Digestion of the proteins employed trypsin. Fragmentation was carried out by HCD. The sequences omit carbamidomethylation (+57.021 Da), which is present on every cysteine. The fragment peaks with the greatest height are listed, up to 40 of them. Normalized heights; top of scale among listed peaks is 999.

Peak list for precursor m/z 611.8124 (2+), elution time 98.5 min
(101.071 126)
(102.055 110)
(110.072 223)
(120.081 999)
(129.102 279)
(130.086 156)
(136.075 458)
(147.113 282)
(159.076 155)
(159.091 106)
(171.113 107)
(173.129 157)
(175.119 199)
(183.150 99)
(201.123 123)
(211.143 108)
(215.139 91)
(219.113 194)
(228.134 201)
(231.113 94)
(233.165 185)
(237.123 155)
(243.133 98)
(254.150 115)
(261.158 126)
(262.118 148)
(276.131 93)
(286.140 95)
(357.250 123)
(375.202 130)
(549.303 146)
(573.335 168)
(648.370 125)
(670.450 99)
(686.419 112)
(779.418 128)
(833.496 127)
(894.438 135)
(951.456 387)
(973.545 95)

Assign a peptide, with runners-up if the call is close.
ASLGDMVMATVK - 99%

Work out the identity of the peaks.
129.102 y1-H2O; 130.086 y1-NH3; 147.113 y1; 159.076 b2; 254.150 b3-H2O; 286.140 int. LGD; 549.303 y5; 648.370 y6; 779.418 y7; 894.438 y8; 951.456 y9

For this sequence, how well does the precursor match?
m/z calculated: 611.8121. Resulting error: +0.4 ppm.